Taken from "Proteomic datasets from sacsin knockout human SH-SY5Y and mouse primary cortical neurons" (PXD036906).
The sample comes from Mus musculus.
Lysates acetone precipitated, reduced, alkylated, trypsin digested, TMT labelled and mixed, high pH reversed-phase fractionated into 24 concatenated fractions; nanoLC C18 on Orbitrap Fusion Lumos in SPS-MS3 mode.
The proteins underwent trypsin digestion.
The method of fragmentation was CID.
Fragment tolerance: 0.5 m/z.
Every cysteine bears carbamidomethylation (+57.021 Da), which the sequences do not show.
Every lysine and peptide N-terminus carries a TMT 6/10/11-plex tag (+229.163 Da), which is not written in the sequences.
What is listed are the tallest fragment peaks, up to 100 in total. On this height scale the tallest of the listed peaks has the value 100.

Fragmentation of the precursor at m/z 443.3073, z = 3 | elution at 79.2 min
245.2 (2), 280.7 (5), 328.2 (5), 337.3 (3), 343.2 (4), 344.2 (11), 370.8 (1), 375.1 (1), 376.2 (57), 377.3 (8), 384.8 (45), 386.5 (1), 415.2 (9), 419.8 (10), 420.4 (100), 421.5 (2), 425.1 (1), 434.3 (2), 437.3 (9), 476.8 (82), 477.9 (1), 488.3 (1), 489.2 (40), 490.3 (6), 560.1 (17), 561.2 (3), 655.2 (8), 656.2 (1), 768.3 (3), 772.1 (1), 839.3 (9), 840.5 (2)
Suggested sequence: LIQALALK
Confidence: 0.99
Precursor mass error: -0.3 ppm
Intensity explained: 89%
Cleavages seen: 5 of 7
Species: Mus musculus
Neutral mass: 1326.900 Da
Fragment assignments: [(245.2, "y(2)²⁺"), (280.7, "y(3)²⁺"), (337.3, "y(4)²⁺"), (343.2, "b(1)"), (376.2, "y(1)"), (377.3, "y(1) M+1"), (384.8, "b(5)²⁺"), (420.4, "b(6)²⁺"), (437.3, "p-H2O³⁺"), (476.8, "b(7)²⁺"), (489.2, "y(2)"), (490.3, "y(2) M+1"), (560.1, "y(3)"), (561.2, "y(3) M+1"), (655.2, "b(4)"), (656.2, "b(4) M+1"), (768.3, "b(5)"), (839.3, "b(6)"), (840.5, "b(6) M+1")]